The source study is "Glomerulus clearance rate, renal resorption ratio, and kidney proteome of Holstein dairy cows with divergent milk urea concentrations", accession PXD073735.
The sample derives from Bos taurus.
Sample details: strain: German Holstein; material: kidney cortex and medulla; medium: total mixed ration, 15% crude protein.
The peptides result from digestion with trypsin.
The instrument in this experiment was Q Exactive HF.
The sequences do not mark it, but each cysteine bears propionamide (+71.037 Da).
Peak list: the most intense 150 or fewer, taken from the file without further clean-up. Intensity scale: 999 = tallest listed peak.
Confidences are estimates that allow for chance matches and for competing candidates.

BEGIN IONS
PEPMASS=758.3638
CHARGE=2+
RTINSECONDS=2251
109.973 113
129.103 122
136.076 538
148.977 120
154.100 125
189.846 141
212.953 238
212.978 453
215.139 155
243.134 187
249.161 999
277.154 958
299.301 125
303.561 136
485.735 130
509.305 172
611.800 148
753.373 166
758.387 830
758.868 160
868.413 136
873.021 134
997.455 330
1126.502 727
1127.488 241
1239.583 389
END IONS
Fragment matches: y4 (509.305) | y6 +ED (753.373) | y7 +D (868.413) | y8 +E (997.455) | y9 +E (1126.502) | y10 +I (1239.583) | b2 +YL (277.154) | y1-H2O (129.103) | a2 (249.161) | internal IE-CO (215.139) | internal IE (243.134) | imm(Y) (136.076)
Rank 1: YLIEEDEDAYKK
Confidence: 99%
Also possible: none in contention
Modifications: none; Share of listed intensity explained: 61%; Precursor neutral mass: 1514.713 Da; Stretches of unproven order: Y1-L2, E7-D8, A9-K12